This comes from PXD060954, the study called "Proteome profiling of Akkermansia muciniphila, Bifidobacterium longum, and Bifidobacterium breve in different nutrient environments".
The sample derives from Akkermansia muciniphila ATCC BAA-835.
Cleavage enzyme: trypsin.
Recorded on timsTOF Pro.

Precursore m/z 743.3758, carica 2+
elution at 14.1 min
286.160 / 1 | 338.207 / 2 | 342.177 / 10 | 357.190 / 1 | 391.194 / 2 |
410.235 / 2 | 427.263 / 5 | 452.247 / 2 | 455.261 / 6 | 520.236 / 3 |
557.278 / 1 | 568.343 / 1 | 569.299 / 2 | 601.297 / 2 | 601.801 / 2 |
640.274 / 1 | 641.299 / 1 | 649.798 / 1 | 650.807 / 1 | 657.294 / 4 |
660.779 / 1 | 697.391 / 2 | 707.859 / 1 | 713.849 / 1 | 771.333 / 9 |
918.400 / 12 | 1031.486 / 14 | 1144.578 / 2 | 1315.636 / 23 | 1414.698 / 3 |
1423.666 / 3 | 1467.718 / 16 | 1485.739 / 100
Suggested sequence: AVNGILFNHESER [high]
Formula: C64H100N20O21
Calculated monoisotopic mass: 1484.7372 Da
Mass error: -0.1 ppm
Bonds covered: 10 of 12
Taxon: Akkermansia muciniphila
Measured neutral mass: 1484.737 Da
Residues the ladder does not order: S11-R13
Identified fragments:
y3 391.194
y4 520.236
y5 657.294
y6 771.333
y7 918.400
y8 1031.486
y9 1144.578
y10++ 601.297
y11 1315.636
y12 1414.698
y12++ 707.859
b4 342.177
b5 455.261
b6 568.343
y5-NH3 640.274
y11-NH3++ 649.798
b7-H2O 697.391
a5 427.263
parent 1485.739
y10++ 13C 601.801